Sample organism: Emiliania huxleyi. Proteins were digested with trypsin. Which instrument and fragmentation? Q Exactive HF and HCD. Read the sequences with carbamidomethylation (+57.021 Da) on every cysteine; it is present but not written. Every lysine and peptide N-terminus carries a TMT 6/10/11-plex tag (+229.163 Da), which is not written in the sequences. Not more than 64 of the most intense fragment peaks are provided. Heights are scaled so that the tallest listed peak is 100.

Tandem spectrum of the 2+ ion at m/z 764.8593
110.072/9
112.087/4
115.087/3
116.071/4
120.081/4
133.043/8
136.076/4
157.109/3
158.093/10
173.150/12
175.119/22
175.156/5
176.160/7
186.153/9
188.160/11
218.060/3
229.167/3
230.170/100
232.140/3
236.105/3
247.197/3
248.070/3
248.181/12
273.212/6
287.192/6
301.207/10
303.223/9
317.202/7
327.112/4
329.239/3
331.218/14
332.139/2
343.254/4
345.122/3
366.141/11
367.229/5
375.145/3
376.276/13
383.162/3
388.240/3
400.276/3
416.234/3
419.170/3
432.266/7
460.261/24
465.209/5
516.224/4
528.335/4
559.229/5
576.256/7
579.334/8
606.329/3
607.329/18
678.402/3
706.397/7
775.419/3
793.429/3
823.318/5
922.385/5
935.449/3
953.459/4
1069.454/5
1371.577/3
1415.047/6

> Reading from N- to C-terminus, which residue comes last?
That is arginine (R).

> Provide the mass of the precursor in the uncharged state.
1527.704 Da, i.e. (m/z − 1.00728) × 2.

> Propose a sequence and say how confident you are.
TEFVSCPSCGR (almost certain)

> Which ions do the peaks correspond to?
175.119 is y1; 232.140 is y2; 576.256 is y5; 823.318 is y7; 922.385 is y8; 1069.454 is y9; 331.218 is b1; 460.261 is b2; 607.329 is b3; 706.397 is b4; 793.429 is b5; 953.459 is b6; 157.109 is y1-18; 158.093 is y1-17; 375.145 is y3-17; 559.229 is y5-17; 775.419 is b5-18; 935.449 is b6-18; 303.223 is a1; 432.266 is a2; 579.334 is a3; 678.402 is a4; 327.112 is int. SCP-18; 345.122 is int. SCP; 112.087 is Imm-R-17; 120.081 is Imm-F; 133.043 is Imm-C(cam); 230.170 is intact tag

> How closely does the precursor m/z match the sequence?
Calc. m/z 764.8579, error +1.8 ppm.

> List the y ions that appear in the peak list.
y1, y2, y5, y7, y8 and y9.

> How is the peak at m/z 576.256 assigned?
The ion at m/z 576.256 is y5, corresponding to the last 5 residues (PSCGR), charge 1+.